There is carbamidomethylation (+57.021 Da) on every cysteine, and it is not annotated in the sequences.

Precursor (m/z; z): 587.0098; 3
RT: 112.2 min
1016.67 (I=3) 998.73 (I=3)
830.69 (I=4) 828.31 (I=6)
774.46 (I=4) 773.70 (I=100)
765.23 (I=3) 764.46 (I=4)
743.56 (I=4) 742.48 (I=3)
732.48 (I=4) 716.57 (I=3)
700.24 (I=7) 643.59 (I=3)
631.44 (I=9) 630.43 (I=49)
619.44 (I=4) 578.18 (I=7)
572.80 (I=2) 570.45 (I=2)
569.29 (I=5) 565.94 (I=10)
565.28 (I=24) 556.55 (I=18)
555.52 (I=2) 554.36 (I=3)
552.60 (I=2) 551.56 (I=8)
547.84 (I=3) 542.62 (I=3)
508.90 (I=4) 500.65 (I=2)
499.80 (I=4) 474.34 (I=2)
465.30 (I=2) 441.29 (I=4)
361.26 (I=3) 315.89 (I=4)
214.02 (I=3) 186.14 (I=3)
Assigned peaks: 743.56 [y7]; 830.69 [y8 +S]; 643.59 [y12^2]; 700.24 [y13^2 +L]; 773.70 [y14^2 +F]; 214.02 [b2 +NV]; 361.26 [b3 +F]; 474.34 [b4 +L]; 465.30 [b8^2]; 1016.67 [b9 +S]; 508.90 [b9^2]; 186.14 [a2]; 556.55 [b10-18^2 or y11-18^2]; 565.28 [y11^2 or b10^2]; 630.43 [y6 or b5]
Top candidate: NVFLRGLESLPVSLSK (fairly confident, 90%)
PTMs: none; Precursor mass error: +2.0 ppm; Intensity explained: 69%; Bond coverage: 5 of 15; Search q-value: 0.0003; From protein: Polyketide biosynthesis cytochrome P450 PksS (pksS, O31785); Residues: 390-405; Protein's organism: Bacillus subtilis; Order not shown by the fragments: N1-V2, R5-E8, L10-K16

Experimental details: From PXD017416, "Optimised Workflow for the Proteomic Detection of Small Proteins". Sample origin: Bacillus subtilis subsp. subtilis str. 168. Recorded for this sample: strain: 168 trp+; material: cells; extract: Lys-C digest; method: LTQ Orbitrap Elite, CID. How were the ions fragmented? By CID. Fragment masses are of low resolution, good to about 0.5 m/z.